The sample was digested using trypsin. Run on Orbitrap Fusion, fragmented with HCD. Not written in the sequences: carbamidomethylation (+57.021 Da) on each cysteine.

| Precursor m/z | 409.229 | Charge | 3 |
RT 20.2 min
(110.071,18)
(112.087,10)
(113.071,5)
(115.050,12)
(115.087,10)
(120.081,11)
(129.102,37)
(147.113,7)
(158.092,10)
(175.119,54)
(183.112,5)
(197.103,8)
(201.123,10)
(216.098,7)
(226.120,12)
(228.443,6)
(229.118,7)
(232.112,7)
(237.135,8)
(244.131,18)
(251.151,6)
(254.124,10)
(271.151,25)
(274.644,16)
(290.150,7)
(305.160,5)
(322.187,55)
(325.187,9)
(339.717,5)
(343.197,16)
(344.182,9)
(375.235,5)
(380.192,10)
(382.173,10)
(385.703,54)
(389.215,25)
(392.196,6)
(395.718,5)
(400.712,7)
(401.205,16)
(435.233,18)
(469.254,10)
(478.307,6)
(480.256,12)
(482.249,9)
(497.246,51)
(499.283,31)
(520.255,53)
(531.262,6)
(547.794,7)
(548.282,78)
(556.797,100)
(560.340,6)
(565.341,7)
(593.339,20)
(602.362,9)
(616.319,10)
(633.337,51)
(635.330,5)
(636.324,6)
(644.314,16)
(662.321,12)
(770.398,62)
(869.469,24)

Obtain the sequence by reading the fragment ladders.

For the precursor at m/z 409.229 in charge state 3+, the neutral mass is 1224.665 Da.

Stepping through the y ions from the C-terminus, beginning from water plus a proton (19.018):
y1 175.119: +156.101 = R
y2 290.150: +115.031 = D
y3 389.215: +99.065 = V
y4 520.255: +131.040 = M
y5 633.337: +113.082 = L/I
y6 770.398: +137.061 = H
y7 869.469: +99.071 = V
Beyond the last y ion, up to the whole peptide (MH+): 356.20 = a stretch that the mass alone does not identify

Reading from the N-terminal end, the b series starts at a proton (1.007):
b2 229.118: +228.111 = possibly D + L/I, or E + V, or M + P
b? 593.339: +364.221 = a stretch that the mass alone does not identify

b 229.118 plus y 869.469 differs from the neutral mass plus two protons by 128.09 = K

These steps get as far as [228.111]KVHLMVDR, leaving the gaps open. Any L could be I.

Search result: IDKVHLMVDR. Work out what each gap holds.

228.111: ID, 228.111 by calculation
Whole peptide: calculated 1224.665 Da, measured 1224.665.

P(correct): 99%
Assignments: 110.071 [H immonium], 112.087 [R-NH3 immonium], 158.092 [y1-NH3], 175.119 [y1], 201.123 [a2], 229.118 [b2], 237.135 [int. VH], 244.131 [int. DK], 251.151 [int. HL], 290.150 [y2], 343.197 [int. DKV], 385.703 [y6²⁺], 389.215 [y3], 435.233 [y7²⁺], 480.256 [int. DKVH], 499.283 [y8²⁺], 520.255 [y4], 547.794 [y9-H2O²⁺], 548.282 [y9-NH3²⁺], 556.797 [y9²⁺], 593.339 [b5], 616.319 [y5-NH3], 633.337 [y5], 770.398 [y6], 869.469 [y7]